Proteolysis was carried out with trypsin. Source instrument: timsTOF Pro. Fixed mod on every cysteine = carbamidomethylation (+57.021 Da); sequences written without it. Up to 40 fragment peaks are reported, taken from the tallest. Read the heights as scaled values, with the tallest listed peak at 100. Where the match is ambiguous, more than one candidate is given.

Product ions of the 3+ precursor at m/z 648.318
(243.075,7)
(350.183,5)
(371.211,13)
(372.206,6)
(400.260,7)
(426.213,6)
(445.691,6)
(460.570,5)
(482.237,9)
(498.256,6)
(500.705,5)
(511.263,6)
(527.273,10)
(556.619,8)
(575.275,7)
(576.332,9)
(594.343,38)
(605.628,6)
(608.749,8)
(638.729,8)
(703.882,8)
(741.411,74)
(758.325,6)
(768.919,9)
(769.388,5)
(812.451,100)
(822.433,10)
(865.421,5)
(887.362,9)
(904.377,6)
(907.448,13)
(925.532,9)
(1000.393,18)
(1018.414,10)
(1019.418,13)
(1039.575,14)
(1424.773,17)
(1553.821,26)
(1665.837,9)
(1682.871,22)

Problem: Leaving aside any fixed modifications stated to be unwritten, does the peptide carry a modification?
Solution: No reportable modification.

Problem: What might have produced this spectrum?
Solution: EMEEEKQNIAFGHRPK
Match confidence: almost certain
Close rivals: none close

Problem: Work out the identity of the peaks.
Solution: 400.260 -> y3 | 594.343 -> y5 | 741.411 -> y6 | 371.211 -> y6 2+ | 812.451 -> y7 | 925.532 -> y8 | 1039.575 -> y9 | 1424.773 -> y12 | 1553.821 -> y13 | 1682.871 -> y14 | 907.448 -> y15 2+ | 904.377 -> b7 | 1018.414 -> b8 | 703.882 -> y12-H2O 2+ | 1665.837 -> y14-NH3 | 887.362 -> b7-NH3 | 1000.393 -> b8-H2O | 500.705 -> b8-H2O 2+ | 498.256 -> int FGHR

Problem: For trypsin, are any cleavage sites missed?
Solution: 1, after K6.

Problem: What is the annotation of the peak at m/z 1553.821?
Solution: Identity of m/z 1553.821: y13 - the last 13 residues (EEKQNIAFGHRPK), charge 1+.

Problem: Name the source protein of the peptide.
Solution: Transcobalamin-2-like (LOC113049414, A0A6P6K905, Carassius auratus), residues 129 to 144 (not unique: other genes encoding it, 9).